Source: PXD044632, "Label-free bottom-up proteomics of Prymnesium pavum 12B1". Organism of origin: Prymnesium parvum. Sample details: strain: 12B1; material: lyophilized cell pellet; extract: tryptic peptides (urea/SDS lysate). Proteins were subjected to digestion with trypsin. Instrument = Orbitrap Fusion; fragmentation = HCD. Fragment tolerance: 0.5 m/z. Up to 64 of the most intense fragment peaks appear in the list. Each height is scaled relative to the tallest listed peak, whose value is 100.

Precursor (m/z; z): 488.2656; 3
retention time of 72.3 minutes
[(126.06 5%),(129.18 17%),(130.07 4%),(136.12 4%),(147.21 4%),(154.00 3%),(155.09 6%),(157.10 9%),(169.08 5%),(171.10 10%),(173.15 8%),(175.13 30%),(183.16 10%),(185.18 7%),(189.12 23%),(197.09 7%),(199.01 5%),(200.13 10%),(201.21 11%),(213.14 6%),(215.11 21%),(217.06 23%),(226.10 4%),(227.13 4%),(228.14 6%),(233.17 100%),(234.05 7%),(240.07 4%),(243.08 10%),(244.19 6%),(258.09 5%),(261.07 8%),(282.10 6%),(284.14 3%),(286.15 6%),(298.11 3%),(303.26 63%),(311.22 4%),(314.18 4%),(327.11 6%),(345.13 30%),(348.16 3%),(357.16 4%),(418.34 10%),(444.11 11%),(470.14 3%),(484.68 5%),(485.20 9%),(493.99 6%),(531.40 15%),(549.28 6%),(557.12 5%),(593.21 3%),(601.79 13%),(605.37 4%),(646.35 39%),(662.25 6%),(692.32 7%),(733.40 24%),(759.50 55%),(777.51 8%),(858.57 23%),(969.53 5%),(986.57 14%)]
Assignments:
  233.17 a2+
  303.26 y2+
  759.50 y6+
  646.35 y5+
  175.13 y1+
  858.57 y7+
  531.40 y4+
  986.57 y8+
  601.79 y10++
  418.34 y3+
  157.10 y1-H2O+
  493.99 y8++
  605.37 b5+
  348.16 b3+
Ranked matches:
#1 FISEQVIDIDKR	99%
Mods: none | Formula: C65H107N17O21 | Monoisotopic mass: 1461.7827 Da | Precursor mass error: -5.3 ppm | Matched intensity: 49% | Backbone bonds with an ion: 10 of 11 | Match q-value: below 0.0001 | Protein's organism: Prymnesium parvum | Order not fixed by the main ion series: F1-I2